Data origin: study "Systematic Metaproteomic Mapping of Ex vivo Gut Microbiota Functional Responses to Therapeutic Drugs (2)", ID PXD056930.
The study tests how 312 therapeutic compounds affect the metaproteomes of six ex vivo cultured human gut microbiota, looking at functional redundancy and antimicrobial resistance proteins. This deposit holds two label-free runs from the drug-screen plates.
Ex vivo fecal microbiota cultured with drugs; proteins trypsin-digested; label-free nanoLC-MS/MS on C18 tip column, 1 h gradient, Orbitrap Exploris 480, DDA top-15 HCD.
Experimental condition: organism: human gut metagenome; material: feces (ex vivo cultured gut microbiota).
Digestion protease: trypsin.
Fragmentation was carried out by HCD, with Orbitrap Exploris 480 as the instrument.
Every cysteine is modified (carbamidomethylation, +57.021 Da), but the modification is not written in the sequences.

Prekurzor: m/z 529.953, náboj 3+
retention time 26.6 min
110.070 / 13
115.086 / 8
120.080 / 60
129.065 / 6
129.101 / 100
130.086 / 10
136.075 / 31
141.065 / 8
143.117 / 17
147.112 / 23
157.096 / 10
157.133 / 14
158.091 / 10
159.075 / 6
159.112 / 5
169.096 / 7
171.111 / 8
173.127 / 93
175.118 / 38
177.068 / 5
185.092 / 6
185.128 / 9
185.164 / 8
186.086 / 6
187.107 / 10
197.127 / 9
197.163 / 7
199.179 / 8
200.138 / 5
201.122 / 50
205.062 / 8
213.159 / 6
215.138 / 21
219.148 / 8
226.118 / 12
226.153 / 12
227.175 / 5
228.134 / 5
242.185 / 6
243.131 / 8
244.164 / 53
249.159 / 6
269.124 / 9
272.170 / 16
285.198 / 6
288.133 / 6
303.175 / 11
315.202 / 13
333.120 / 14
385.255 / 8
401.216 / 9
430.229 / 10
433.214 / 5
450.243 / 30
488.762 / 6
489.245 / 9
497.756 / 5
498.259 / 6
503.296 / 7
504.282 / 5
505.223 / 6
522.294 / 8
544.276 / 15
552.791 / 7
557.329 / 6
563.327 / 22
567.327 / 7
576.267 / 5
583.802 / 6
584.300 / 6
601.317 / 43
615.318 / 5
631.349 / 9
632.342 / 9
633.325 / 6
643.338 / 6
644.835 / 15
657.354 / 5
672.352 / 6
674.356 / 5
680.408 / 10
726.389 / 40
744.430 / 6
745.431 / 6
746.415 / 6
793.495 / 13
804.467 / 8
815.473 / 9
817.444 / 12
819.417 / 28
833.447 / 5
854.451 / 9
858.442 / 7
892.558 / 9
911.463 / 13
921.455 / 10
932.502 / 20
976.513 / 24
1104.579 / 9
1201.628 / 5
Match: SLVSPNGEQYKLPR
Estimated probability: 99%
PTMs: none; Elemental formula: C70H114N20O22; Theoretical neutral mass: 1586.8417 Da; Matched intensity: 26%; Stretches of unproven order: S1-L2, N6-E8, Q9-K11
Ions assigned: [(175.12, "y1"), (272.17, "y2"), (385.26, "y3"), (804.47, "y6"), (1104.58, "y9"), (552.79, "y9^2"), (1201.63, "y10"), (601.32, "y10^2"), (644.84, "y11^2"), (201.12, "b2"), (158.09, "y1-NH3"), (544.28, "y9-NH3^2"), (173.13, "a2"), (269.12, "PNG internal"), (136.08, "Y immonium")]
Another precursor seems to contribute: KLFDEIAPK, 2+, precursor 530.80. Ions: y1 147.11, b2 242.19, y2 244.16, y3 315.20, b4 504.28, y5 557.33, b5 633.33, y6 672.35, b7 817.44, y7 819.42, y8 932.50